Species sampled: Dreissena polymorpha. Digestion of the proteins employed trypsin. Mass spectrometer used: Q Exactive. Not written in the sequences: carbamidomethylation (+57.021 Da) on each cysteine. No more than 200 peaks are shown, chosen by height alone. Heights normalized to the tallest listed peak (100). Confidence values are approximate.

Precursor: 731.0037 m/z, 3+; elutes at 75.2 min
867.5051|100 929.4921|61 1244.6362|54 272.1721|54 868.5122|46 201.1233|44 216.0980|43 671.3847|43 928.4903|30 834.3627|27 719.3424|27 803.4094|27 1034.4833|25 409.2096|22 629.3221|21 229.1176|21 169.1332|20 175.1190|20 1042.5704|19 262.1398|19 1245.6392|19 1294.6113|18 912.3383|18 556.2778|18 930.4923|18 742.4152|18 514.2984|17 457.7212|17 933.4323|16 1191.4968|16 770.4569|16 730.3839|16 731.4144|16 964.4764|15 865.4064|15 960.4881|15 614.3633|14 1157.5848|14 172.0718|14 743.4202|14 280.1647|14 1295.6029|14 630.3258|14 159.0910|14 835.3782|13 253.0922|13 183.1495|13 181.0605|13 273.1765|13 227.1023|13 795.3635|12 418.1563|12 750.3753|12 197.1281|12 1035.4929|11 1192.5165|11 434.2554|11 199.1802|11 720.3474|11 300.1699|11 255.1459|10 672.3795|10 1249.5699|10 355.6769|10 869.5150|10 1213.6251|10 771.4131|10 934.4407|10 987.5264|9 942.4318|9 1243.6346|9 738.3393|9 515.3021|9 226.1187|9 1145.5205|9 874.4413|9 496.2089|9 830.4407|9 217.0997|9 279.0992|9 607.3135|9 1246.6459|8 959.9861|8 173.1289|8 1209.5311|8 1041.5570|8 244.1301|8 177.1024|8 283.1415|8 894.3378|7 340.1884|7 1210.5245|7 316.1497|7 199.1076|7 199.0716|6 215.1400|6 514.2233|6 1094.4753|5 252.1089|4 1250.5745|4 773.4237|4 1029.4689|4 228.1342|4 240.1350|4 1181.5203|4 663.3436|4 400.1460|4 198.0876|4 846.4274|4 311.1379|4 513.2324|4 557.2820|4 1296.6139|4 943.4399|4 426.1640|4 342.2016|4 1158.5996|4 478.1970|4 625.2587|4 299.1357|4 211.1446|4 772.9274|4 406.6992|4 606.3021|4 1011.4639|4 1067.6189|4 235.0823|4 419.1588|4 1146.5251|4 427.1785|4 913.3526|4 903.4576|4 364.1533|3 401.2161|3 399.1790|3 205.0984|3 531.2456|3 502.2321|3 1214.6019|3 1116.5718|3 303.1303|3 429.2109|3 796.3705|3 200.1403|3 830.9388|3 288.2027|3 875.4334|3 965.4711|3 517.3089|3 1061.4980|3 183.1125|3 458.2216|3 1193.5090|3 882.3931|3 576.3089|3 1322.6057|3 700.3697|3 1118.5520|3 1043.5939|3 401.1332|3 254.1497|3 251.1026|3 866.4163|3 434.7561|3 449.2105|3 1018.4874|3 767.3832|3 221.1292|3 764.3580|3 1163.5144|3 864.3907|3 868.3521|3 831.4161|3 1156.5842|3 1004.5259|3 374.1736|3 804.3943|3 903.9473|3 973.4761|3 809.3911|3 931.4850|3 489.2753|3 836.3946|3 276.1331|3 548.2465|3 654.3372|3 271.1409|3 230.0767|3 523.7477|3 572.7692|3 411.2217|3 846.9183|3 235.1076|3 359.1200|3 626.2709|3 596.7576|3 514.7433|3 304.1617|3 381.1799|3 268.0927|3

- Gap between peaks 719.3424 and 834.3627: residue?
  A residue mass of 115.0269, that of aspartate (D), matches the observed gap of 115.0203.

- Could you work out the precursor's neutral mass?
  By the relation M = (m/z − 1.00728) × 3, M is 2189.989 Da.

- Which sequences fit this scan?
  HDKDELGFSQTVDYFFDK, 99%

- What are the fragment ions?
  262.1398: y(2)
409.2096: y(3)
556.2778: y(4)
719.3424: y(5)
834.3627: y(6)
933.4323: y(7)
1034.4833: y(8)
1249.5699: y(10)
253.0922: b(2)
496.2089: b(4)
625.2587: b(5)
738.3393: b(6)
795.3635: b(7)
942.4318: b(8)
1029.4689: b(9)
244.1301: y(2)-H2O
1145.5205: y(9)-NH3
572.7692: y(9)-H2O(2+)
1018.4874: y(17)-H2O(2+)
235.0823: b(2)-H2O
478.1970: b(4)-H2O
1011.4639: b(9)-H2O
557.2820: y(4) M+1
720.3474: y(5) M+1
796.3705: b(7) M+1
934.4407: y(7) M+1
943.4399: b(8) M+1
1035.4929: y(8) M+1
1146.5251: y(9)-NH3 M+1
1250.5745: y(10) M+1
Probably mixed in: SQSDIWIDLEPR/2 at m/z 729.86, with y(1) 175.1190, b(2) 216.0980, y(2) 272.1721, b(3) 303.1303, y(3) 401.2161, b(4) 418.1563, y(4) 514.2984, y(5) 629.3221, y(7) 928.4903, y(10) 1243.6346